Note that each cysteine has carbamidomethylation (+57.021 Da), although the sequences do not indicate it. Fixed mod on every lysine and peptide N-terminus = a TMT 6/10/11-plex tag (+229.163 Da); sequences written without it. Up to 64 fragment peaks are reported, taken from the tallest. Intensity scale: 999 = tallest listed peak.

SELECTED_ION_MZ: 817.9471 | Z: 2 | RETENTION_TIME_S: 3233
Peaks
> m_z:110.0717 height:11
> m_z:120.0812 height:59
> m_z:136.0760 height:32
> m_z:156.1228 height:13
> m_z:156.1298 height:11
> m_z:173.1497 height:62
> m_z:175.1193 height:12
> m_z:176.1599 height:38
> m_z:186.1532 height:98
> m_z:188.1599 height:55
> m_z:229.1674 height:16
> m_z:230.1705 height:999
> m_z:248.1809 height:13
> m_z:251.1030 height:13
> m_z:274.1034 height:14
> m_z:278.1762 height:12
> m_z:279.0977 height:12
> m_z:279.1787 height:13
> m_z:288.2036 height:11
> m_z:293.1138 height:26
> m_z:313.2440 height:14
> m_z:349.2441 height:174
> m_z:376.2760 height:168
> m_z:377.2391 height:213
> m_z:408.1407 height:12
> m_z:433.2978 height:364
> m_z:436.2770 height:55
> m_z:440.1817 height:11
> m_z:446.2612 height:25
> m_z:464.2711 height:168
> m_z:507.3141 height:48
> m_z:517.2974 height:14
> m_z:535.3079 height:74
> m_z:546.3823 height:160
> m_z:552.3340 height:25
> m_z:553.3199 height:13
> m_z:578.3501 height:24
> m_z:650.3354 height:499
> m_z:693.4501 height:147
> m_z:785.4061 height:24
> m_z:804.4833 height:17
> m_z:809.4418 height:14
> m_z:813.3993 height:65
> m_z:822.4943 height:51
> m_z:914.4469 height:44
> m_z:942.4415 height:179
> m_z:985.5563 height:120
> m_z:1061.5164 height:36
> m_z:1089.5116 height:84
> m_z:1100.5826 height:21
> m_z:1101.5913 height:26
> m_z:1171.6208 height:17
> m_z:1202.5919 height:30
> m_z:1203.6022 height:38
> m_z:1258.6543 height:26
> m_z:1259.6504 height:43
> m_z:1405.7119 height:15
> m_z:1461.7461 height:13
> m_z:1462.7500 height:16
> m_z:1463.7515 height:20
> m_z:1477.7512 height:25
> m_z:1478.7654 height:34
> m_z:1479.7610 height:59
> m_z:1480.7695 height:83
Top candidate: FSADYEFLGK
Posterior probability: 0.99
Mods: only the fixed ones; Intensity explained: 84%; Organism: Mus musculus
Fragment annotation: 376.2760 (y1) | 433.2978 (y2) | 546.3823 (y3) | 693.4501 (y4) | 822.4943 (y5) | 985.5563 (y6) | 1100.5826 (y7) | 1171.6208 (y8) | 1258.6543 (y9) | 377.2391 (b1) | 464.2711 (b2) | 535.3079 (b3) | 650.3354 (b4) | 813.3993 (b5) | 942.4415 (b6) | 1089.5116 (b7) | 1202.5919 (b8) | 804.4833 (y5-H2O) | 446.2612 (b2-H2O) | 517.2974 (b3-H2O) | 349.2441 (a1) | 436.2770 (a2) | 507.3141 (a3) | 785.4061 (a5) | 914.4469 (a6) | 1061.5164 (a7) | 251.1030 (internal DY-CO) | 274.1034 (internal SAD) | 279.0977 (internal DY) | 293.1138 (internal YE) | 408.1407 (internal DYE) | 440.1817 (internal YEF) | 120.0812 (immonium F) | 136.0760 (immonium Y) | 230.1705 (whole tag) | 1101.5913 (y7 iso1) | 1203.6022 (b8 iso1)

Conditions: The sample is from Mus musculus. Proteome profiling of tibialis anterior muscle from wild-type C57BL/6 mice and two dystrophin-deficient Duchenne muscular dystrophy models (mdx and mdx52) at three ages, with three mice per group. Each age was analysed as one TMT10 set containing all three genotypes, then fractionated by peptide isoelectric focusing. Proteins were cut into peptides with trypsin. The peptide ions were fragmented by HCD; the mass spectrometer was Q Exactive.